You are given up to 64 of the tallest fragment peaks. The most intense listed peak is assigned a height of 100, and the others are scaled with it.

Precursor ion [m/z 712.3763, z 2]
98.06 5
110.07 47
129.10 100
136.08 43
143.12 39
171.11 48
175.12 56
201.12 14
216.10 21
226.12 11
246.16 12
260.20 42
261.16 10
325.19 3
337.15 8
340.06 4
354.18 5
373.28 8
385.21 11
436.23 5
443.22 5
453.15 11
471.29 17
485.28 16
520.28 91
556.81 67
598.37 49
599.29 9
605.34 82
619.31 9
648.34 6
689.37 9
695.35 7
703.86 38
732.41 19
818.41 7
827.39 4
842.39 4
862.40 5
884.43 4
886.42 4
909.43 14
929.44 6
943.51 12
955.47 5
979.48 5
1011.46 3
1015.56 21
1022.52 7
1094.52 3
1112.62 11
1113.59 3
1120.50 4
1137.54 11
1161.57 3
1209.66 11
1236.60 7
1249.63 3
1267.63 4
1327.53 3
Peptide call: AVVDLNGRYFGGR
Confidence in the match: 90%
PTMs: none
Mass error: +0.9 ppm
Bond coverage: 5 of 12
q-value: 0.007
Source protein: Splicing factor 45 (Rbm17, Q8JZX4)
Location: 372-384
Protein's organism: Mus musculus
Assignments: 175.12 y1+, 436.23 y4+, 599.29 y5+, 520.28 y9++, 171.11 b2+, 385.21 b4+, 1249.63 b12+, 909.43 y8-NH3+, 1022.52 y9-NH3+, 1137.54 y10-NH3+, 1236.60 y11-NH3+, 143.12 a2+, 703.86 parent-NH3++, 136.08 imm. Y

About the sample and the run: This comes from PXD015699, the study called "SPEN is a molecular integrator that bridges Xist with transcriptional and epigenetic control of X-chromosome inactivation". This one is from Mus musculus. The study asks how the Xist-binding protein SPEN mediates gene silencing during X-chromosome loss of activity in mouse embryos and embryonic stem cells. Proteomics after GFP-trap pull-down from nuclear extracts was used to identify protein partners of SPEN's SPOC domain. Sample conditions: material: nuclear extract; extract: GFP-trap immunoprecipitate. The proteins had been digested by trypsin. MS instrument: Q Exactive HF-X | fragmentation: HCD.